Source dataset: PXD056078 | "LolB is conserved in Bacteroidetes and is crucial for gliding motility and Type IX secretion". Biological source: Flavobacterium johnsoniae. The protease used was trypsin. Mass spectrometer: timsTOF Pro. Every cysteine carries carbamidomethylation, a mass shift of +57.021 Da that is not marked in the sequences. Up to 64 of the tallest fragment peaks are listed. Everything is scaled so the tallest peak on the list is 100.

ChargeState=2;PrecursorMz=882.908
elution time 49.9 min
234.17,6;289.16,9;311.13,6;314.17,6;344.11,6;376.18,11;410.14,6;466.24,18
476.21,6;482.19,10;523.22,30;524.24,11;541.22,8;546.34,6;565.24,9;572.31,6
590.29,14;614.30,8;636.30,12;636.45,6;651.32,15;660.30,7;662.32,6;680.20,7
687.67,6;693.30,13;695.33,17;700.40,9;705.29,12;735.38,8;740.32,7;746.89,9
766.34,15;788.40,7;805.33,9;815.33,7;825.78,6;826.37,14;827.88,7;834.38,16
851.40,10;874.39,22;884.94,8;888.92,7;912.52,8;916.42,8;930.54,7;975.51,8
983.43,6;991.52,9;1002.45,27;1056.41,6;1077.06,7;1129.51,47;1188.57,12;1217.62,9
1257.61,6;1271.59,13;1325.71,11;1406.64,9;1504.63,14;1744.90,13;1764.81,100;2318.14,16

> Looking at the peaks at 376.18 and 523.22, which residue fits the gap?
A gap of 147.04 fits methionine (M) with oxidation, residue mass 147.04.

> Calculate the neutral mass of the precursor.
1763.801 Da, where the mass equals 2 times (m/z − 1.00728).

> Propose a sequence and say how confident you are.
IFDM[Oxidation]LGASFDWYQR (0.99)

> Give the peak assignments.
376.18 [b3]; 410.14 [internal FDM[Oxidation]]; 466.24 [y3]; 523.22 [b4]; 572.31 [b5-CH4SO]; 636.30 [b5]; 695.33 [y11 2+]; 826.37 [y13 2+]; 851.40 [b8]; 874.39 [p-NH3 2+]; 983.43 [y7-H2O]; 1129.51 [y9]; 1504.63 [y12]; 1764.81 [p]

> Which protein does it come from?
TonB-linked outer membrane protein, SusC/RagA family (SAMN05444388_102376, A0A1M5J463), residues 747 to 760; it is shared, with other genes numbering 1.

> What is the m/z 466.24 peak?
Ion y3 is the peak at m/z 466.24: the last 3 residues (YQR), charge 1+.

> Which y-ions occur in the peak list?
y3, y9, y11, y12 and y13.